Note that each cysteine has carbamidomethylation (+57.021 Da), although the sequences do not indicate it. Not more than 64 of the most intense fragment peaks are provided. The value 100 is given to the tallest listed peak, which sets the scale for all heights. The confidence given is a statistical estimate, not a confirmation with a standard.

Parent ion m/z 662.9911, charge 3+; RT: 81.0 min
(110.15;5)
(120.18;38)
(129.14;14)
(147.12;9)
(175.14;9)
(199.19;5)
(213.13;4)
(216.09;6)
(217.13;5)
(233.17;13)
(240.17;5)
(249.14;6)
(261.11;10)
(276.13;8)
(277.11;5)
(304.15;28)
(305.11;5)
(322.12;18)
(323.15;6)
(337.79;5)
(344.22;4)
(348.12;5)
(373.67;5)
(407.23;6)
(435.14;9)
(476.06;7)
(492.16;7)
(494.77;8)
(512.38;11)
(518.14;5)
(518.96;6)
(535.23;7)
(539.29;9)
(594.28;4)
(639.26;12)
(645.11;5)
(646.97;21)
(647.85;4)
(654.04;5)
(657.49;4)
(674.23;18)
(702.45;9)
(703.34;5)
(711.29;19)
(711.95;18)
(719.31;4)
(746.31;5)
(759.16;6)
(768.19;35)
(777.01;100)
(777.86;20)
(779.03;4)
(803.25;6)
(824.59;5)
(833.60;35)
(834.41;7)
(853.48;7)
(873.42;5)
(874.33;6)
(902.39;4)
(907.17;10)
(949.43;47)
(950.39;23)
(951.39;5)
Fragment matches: 175.14 [y1 +R] | 276.13 [y2 +T] | 492.16 [y4 +SE] | 639.26 [y5 +F] | 949.43 [y8 +PNV] | 539.29 [y9^2 +K] | 646.97 [y11^2 +SQ] | 711.29 [y12^2 +E] | 777.01 [y13^2 +M] | 833.60 [y14^2 +I] | 322.12 [b3 +SSF] | 435.14 [b4 +I] | 702.45 [y12-H2O^2] | 304.15 [b3-H2O] | 147.12 [a2] | 407.23 [a4] | 907.17 [y15^2 or b16^2] | 120.18 [imm. F]
Likeliest peptide: SSFIMESQKPNVFSETR
ID confidence: almost certain, 99%
Modified residues: none
Error: -0.1 ppm
Protein: Chromosome alignment-maintaining phosphoprotein 1 (Champ1, Q8K327)
Measured neutral mass: 1985.951 Da

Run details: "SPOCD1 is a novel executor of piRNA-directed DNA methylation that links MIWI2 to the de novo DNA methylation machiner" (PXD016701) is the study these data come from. Species: Mus musculus. Conditions of this sample: material: foetal testis; time: embryonic day 16.5; genotype: Spocd1 HA-tagged (Spocd1HA/+); treatment: benzonase; extract: anti-HA immunoprecipitation. Enzyme used for proteolysis: trypsin. The measurements used Orbitrap Fusion Lumos as the mass spectrometer and HCD for fragmentation. Fragments were measured at unit resolution, so match them within 0.5 m/z.